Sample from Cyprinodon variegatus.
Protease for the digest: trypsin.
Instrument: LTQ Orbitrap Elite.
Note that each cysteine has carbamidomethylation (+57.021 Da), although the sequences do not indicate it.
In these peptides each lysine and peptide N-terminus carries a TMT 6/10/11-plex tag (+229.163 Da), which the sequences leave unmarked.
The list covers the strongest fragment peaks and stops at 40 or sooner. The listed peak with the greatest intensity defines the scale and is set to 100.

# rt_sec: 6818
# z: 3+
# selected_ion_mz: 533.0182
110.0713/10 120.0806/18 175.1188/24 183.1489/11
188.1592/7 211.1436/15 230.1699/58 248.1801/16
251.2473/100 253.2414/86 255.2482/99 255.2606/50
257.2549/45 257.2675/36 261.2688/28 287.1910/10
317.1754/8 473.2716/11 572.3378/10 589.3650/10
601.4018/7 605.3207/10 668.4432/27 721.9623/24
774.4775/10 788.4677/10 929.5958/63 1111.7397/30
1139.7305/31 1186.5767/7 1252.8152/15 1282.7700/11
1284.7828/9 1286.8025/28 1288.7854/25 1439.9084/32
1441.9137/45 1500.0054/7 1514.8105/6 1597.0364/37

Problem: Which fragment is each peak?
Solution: 175.12: y1; 668.44: y6; 287.19: b1; 473.27: b2; 572.34: b3; 929.60: b4; 1139.73: b6; 1252.82: b7; 1111.74: a6; 1597.04: p; 230.17: cleaved tag

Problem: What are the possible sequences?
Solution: GWVKPIIIGR [99%]

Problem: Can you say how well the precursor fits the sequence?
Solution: Computed m/z 533.0166, giving +2.9 ppm error.